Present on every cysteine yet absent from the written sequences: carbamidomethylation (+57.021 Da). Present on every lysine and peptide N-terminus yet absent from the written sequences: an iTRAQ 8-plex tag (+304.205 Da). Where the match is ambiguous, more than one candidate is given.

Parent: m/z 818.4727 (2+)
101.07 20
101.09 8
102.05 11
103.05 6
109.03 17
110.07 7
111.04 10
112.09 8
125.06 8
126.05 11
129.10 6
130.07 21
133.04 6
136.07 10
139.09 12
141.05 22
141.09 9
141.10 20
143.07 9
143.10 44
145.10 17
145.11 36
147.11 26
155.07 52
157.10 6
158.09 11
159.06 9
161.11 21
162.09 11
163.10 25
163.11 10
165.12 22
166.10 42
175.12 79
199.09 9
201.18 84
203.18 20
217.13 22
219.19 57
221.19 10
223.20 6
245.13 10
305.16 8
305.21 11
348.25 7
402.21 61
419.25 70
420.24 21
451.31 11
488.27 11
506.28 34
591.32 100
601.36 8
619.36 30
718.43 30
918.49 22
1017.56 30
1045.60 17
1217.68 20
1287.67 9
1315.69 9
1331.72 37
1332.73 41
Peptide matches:
1) NSIVVIDATPFR, probability 0.99
Formula: C67[13C]7H122N19[15N]O21
Calculated monoisotopic mass: 1634.9299 Da
Share of listed intensity explained: 38%
Bond coverage: 6 of 11
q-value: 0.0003
Species: Drosophila melanogaster
Measured neutral mass: 1634.931 Da
Order taken from the database: V5-D7, A8-F11
Fragment matches:
101.07 20 none
101.09 8 none
102.05 11 none
103.05 6 none
109.03 17 none
110.07 7 none
111.04 10 none
112.09 8 imm. R-NH3
125.06 8 none
126.05 11 none
129.10 6 none
130.07 21 none
133.04 6 none
136.07 10 none
139.09 12 none
141.05 22 none
141.09 9 none
141.10 20 none
143.07 9 none
143.10 44 none
145.10 17 none
145.11 36 none
147.11 26 none
155.07 52 none
157.10 6 none
158.09 11 y_1-NH3
159.06 9 none
161.11 21 none
162.09 11 none
163.10 25 none
163.11 10 none
165.12 22 none
166.10 42 none
175.12 79 y_1
199.09 9 none
201.18 84 none
203.18 20 none
217.13 22 none
219.19 57 none
221.19 10 none
223.20 6 none
245.13 10 none
305.16 8 y_2-NH3
305.21 11 whole tag
348.25 7 none
402.21 61 y_3-NH3
419.25 70 b_1
420.24 21 none
451.31 11 none
488.27 11 b_2-H2O
506.28 34 b_2
591.32 100 y_5
601.36 8 b_3-H2O
619.36 30 b_3
718.43 30 b_4
918.49 22 y_8
1017.56 30 y_9
1045.60 17 b_7
1217.68 20 y_11
1287.67 9 none
1315.69 9 none
1331.72 37 none
1332.73 41 none

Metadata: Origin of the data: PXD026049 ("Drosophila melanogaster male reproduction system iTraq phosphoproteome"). The sample was prepared from Drosophila melanogaster. Conditions of this sample: material: male reproductive system (testis, accessory gland, ejaculatory duct, ejaculatory bulb); extract: TiO2 phosphopeptide enrichment; mixed conditions: Wolbachia wMel-infected and uninfected males, 3 replicates each. Digestion: trypsin. The fragmentation method was HCD, and the measurements were made on Q Exactive HF.